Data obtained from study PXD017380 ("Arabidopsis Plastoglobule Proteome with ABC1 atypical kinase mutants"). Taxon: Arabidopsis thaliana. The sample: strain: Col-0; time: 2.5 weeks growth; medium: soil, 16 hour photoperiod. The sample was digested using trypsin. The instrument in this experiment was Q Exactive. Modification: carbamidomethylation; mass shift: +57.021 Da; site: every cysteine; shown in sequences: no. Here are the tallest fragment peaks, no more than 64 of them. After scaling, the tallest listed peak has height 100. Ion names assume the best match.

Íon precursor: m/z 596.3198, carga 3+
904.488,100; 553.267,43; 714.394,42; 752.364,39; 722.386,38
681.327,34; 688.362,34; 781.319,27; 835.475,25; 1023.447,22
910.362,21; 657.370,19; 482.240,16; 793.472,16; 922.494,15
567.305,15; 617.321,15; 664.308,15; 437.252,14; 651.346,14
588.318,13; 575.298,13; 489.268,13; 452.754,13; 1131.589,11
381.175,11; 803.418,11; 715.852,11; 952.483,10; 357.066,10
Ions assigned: [(381.175, "y3 +M[Oxidation]SK"), (553.267, "y5 +AT"), (681.327, "y6 +Q"), (752.364, "y7 +A"), (952.483, "y9 +SL"), (437.252, "b4"), (651.346, "b6 +VD"), (722.386, "b7 +A"), (835.475, "b8 +L"), (922.494, "b9 +S"), (489.268, "y5-64"), (664.308, "y6-17"), (688.362, "y7-64"), (617.321, "y12-18^2+"), (904.488, "b9-18"), (452.754, "b9-18^2+")]
Interpretation: LSHVVDALSLAQATM[Oxidation]SK
Assignment confidence: 0.99
Elemental formula: C76H131N21O26S | Error: +4.5 ppm | Matched intensity: 64% | Bonds covered: 9 of 16 | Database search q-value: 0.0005 | Precursor neutral mass: 1785.938 Da | Order not shown by the fragments: L1-V4, V5-D6, A13-T14, M15-K17